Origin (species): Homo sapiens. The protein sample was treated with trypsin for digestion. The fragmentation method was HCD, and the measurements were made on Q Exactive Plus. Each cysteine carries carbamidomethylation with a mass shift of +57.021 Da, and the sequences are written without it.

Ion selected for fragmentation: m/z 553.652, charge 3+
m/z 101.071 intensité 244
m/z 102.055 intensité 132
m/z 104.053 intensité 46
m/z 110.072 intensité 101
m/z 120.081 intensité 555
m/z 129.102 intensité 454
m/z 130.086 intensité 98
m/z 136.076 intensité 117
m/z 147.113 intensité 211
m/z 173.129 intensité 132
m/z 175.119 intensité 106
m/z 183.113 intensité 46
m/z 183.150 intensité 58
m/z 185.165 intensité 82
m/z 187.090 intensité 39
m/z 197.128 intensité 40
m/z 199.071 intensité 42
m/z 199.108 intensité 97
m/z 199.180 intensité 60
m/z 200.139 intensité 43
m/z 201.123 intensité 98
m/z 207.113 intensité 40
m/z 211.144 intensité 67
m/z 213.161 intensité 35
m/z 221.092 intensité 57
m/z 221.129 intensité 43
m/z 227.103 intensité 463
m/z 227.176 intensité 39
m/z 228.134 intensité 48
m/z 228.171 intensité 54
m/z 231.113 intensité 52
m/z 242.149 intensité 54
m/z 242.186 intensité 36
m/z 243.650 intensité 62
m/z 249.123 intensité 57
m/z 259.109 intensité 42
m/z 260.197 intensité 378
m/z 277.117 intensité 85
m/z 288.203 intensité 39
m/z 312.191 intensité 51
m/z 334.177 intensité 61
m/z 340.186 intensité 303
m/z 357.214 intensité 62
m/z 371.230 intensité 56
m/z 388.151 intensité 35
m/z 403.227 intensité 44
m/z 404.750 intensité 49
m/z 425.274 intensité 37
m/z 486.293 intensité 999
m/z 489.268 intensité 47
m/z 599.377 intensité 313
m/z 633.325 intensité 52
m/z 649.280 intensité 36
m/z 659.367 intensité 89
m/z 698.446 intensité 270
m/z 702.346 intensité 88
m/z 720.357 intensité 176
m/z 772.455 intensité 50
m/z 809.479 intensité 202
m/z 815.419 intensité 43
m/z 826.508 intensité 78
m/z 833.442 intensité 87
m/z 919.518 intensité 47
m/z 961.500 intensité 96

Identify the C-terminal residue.
K, lysine.

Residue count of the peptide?
A total of 14 residues.

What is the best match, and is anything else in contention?
VKEFESLQVLPEIK (very strong)

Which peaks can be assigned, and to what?
101.071,immonium Q
102.055,immonium E
120.081,immonium F
129.102,y1-H2O
130.086,y1-NH3
147.113,y1
173.129,internal SL-CO
183.113,internal SL-H2O
185.165,internal VL-CO
199.108,internal PE-CO
200.139,internal QV-CO
201.123,internal SL
211.144,b2-NH3
213.161,internal VL
227.103,internal PE
228.134,internal QV
228.171,b2
242.149,internal LQ
242.186,y2-H2O
243.650,y4++
249.123,internal EF-CO
259.109,internal EF-H2O
260.197,y2
277.117,internal EF
340.186,b3-NH3
357.214,b3
371.230,y3-H2O
404.750,y7-H2O++
486.293,y4
599.377,y5
633.325,b5
698.446,y6
702.346,b6-H2O
720.357,b6
809.479,y7-NH3
826.508,y7
833.442,b7
961.500,b8

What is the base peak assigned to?
The peak at m/z 486.293 is y4: the last 4 residues (PEIK), charge 1+.

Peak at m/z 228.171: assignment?
The peak at m/z 228.171 is the ion b2, which here means the first 2 residues (VK), charge 1+.